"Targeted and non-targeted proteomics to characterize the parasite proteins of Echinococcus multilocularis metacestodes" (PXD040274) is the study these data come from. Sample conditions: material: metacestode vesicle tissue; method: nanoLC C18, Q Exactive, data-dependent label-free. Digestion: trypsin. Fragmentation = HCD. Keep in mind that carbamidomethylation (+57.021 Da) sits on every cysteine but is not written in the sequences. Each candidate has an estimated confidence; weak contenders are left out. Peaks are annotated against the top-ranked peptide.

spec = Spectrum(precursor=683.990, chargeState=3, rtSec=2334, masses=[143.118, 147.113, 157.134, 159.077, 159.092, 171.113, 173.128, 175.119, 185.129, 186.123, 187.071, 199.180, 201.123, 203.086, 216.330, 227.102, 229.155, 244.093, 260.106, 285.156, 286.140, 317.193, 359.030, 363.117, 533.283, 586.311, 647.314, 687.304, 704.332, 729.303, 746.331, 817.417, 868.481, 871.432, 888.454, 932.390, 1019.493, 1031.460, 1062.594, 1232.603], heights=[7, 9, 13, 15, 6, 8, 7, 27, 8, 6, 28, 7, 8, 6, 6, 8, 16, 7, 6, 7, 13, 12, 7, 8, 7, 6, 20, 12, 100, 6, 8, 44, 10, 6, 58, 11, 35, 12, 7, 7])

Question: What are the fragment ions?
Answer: 143.12 [internal-AV-28], 157.13 [internal-AI-28], 159.08 [a2], 171.11 [internal-AV], 175.12 [y1], 185.13 [internal-AI], 187.07 [b2], 203.09 [internal-MA], 260.11 [internal-VC], 285.16 [internal-GIN], 286.14 [b3], 317.19 [y3], 363.12 [internal-CMA], 647.31 [y6], 687.30 [y7-17], 704.33 [y7], 817.42 [y8], 871.43 [y9-17], 888.45 [y9], 932.39 [b9], 1019.49 [y10], 1031.46 [b10], 1232.60 [y12]

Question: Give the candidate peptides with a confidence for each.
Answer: DAVCMAGINVMAIGNSEAAR - 0.99

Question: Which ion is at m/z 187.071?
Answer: The peak at m/z 187.071 belongs to b2, i.e. the first 2 residues (DA), charge 1+.

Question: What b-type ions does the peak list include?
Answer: b2, b3, b9 and b10.

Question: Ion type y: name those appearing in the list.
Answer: y1, y3, y6, y7, y8, y9, y10 and y12.

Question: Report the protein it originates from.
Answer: Ng dimethylarginine dimethylaminohydrolase (EmuJ_000423300, A0A068Y1Q5), residues 159 to 178.